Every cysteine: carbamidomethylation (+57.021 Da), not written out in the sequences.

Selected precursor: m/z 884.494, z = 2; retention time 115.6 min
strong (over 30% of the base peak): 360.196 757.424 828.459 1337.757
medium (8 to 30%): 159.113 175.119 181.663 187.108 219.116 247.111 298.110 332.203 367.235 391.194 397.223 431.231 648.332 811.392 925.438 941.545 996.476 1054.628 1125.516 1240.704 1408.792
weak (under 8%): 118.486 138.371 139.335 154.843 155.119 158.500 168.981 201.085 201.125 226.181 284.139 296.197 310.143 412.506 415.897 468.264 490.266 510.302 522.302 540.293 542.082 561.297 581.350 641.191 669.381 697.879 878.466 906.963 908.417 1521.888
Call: M[Oxidation]VIAPWLLAPGILSDR (0.99)
Monoisotopic mass: 1766.9753 Da | Explained intensity: 63% | Backbone bonds with an ion: 10 of 15 | Species: Mycobacterium tuberculosis | Observed mass: 1766.973 Da
Ions assigned: 175.12 = y(1) | 201.13 = int. LS | 219.12 = a(2) | 247.11 = b(2) | 284.14 = int. PW | 296.20 = b(3)-64 | 332.20 = a(3) | 360.20 = b(3) | 367.24 = b(4)-64 | 397.22 = int. PWL | 431.23 = b(4) | 468.26 = int. IAPW | 490.27 = y(4) | 581.35 = int. PWLLA | 669.38 = y(12)^2+ | 757.42 = y(7) | 828.46 = y(8) | 941.55 = y(9) | 1054.63 = y(10) | 1240.70 = y(11) | 1337.76 = y(12) | 1408.79 = y(13) | 1521.89 = y(14)

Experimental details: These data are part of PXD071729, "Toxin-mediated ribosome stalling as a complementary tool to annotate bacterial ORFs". Organism: Mycobacterium tuberculosis H37Rv. For digestion, trypsin was used. Instrument = Orbitrap Eclipse.